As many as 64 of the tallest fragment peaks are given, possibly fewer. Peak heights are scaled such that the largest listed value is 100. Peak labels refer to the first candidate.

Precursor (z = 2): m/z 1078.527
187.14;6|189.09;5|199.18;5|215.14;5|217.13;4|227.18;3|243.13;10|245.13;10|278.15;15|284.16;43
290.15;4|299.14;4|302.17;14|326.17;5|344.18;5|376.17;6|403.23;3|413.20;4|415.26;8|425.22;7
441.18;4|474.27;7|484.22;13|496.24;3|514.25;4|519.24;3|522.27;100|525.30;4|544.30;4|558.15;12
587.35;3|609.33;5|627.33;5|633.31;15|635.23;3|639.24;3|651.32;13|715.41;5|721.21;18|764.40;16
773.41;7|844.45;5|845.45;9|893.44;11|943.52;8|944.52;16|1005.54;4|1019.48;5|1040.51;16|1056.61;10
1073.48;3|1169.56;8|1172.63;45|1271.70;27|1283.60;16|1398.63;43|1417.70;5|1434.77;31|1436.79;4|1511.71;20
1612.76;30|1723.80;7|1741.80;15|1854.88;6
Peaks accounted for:
y2 +MK	278.15
y3 +F	425.22
y4 +P	522.27
y5 +E	651.32
y6 +L	764.40
y7 +E	893.44
y8 +F	1040.51
y9 +E	1169.56
y10 +N	1283.60
y11 +D	1398.63
y12 +L	1511.71
y13 +T	1612.76
y14 +E	1741.80
y15 +L	1854.88
b2 +ST	189.09
b3 +I	302.17
b4 +L	415.26
b5 +E	544.30
y5-H2O	633.31
y14-H2O	1723.80
b3-H2O	284.16
b6-H2O	627.33
TI-CO internal	187.14
IL-CO internal	199.18
TI internal	215.14
PF-CO internal	217.13
IL internal	227.18
LE internal	243.13
PF internal	245.13
LET-H2O internal	326.17
LET internal	344.18
PFM internal	376.17
EFEL internal	519.24
Match: STILETLDNEFELEPFMK (prob. 99%)
Molecular formula: C97H150N20O33S
Intensity explained: 63%
Bonds covered: 15 of 17
Order not fixed by the main ion series: S1-T2, M17-K18

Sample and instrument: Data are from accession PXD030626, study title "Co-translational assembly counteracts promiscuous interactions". The sample was prepared from Saccharomyces cerevisiae. For digestion, trypsin was used. Tandem mass spectra were obtained on Orbitrap Fusion Lumos. These are deconvoluted peaks, so an ion of higher charge, the precursor included, can appear at its 1+ m/z.